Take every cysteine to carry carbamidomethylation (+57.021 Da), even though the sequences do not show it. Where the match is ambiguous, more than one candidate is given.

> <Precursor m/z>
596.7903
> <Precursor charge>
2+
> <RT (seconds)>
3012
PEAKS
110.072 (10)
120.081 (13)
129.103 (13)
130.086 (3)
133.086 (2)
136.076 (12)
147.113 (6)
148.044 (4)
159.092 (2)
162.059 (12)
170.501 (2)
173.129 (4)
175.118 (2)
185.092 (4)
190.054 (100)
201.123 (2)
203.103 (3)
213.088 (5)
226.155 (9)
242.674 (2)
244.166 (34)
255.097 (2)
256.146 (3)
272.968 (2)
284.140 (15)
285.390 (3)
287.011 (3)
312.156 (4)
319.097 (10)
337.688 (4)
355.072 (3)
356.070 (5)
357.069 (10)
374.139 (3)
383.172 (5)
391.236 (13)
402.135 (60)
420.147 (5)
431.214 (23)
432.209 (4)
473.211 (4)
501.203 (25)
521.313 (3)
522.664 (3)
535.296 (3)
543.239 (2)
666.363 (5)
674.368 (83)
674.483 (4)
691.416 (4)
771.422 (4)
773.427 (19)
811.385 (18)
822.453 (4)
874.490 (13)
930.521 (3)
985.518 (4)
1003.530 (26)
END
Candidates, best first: {"[+42.0106]-M[+15.9949]ETVPWFPK": "secure, 99%"}
Formula: C57H81N11O15S; Calculated monoisotopic mass: 1191.5634 Da; Error: +2.2 ppm; Intensity explained: 71%
Annotated peaks: 190.054 (b1) | 674.368 (y5) | 402.135 (b3-H2O) | 244.166 (y2) | 1003.530 (y8) | 501.203 (b4-H2O) | 284.140 (internal PW) | 391.236 (y3) | 874.490 (y7) | 120.081 (immonium F) | 129.103 (y1-H2O) | 162.059 (a1) | 319.097 (b2) | 226.155 (y2-H2O) | 147.113 (y1) | 420.147 (b3) | 173.129 (internal TV-CO) | 337.688 (y5++) | 985.518 (y8-H2O) | 256.146 (internal PW-CO) | 130.086 (y1-NH3) | 201.123 (internal TV) | 255.097 (b2-CH4SO) | 159.092 (immonium W)

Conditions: Organism of origin: Homo sapiens. Fragmentation was carried out by HCD.